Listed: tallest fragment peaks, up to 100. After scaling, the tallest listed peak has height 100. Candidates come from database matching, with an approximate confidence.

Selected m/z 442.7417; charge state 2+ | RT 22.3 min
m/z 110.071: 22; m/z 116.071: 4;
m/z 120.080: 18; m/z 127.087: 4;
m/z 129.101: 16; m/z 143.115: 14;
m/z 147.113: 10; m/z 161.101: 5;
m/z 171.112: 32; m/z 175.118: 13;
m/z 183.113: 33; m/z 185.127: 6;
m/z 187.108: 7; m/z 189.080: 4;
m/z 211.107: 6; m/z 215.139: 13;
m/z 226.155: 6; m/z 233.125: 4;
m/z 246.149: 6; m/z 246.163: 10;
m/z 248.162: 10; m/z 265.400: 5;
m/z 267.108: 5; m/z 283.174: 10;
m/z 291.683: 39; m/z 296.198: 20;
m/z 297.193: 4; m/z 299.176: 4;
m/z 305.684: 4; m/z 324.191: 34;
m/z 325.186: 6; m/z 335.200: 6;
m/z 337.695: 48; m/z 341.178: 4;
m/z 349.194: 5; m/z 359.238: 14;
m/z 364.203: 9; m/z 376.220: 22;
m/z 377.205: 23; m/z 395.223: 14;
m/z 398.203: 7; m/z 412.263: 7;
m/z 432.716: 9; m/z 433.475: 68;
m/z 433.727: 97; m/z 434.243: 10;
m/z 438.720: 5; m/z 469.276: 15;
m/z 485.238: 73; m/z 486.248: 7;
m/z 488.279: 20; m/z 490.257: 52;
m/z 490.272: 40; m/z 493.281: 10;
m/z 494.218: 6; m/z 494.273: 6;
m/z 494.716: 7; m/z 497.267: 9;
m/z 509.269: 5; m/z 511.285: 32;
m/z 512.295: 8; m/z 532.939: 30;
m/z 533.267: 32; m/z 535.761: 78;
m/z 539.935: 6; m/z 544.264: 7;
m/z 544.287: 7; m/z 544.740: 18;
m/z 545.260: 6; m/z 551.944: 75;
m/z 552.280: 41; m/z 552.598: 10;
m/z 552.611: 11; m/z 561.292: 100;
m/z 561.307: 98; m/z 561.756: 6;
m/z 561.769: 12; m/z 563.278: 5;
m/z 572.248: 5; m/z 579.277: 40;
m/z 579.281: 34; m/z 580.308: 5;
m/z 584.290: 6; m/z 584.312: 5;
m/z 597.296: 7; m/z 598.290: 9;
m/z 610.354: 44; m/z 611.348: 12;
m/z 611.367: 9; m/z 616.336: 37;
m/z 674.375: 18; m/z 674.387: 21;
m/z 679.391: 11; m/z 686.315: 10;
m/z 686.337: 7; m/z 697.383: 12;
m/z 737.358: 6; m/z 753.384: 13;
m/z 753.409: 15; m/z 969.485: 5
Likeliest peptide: (pyro)-QVIANGATK [0.90]
Modifications: cyclisation to pyroglutamate on the N-terminus; Elemental formula: C38H65N11O13; Theoretical neutral mass: 883.4763 Da; Precursor error: -8.5 ppm; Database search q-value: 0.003
Labelled peaks:
129.101: y(1)-H2O
147.113: y(1)
183.113: a(2)
211.107: b(2)
248.162: y(2)
296.198: a(3)
299.176: internal IAN
324.191: b(3)
337.695: y(7)^2+
376.220: y(4)
377.205: b(4)-H2O
395.223: b(4)
433.727: precursor-H2O^2+
434.243: precursor-NH3^2+
490.257: y(5)
509.269: b(5)
544.264: y(6)-NH3
561.292: y(6)
674.387: y(7)

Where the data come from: Taxon: Vitis vinifera. Sample conditions: material: leaf apoplastic fluid; extract: apoplastic proteins, methanol/ammonium acetate precipitated, in-gel trypsin digest. The digestion used trypsin. Acquisition was done on TripleTOF 6600.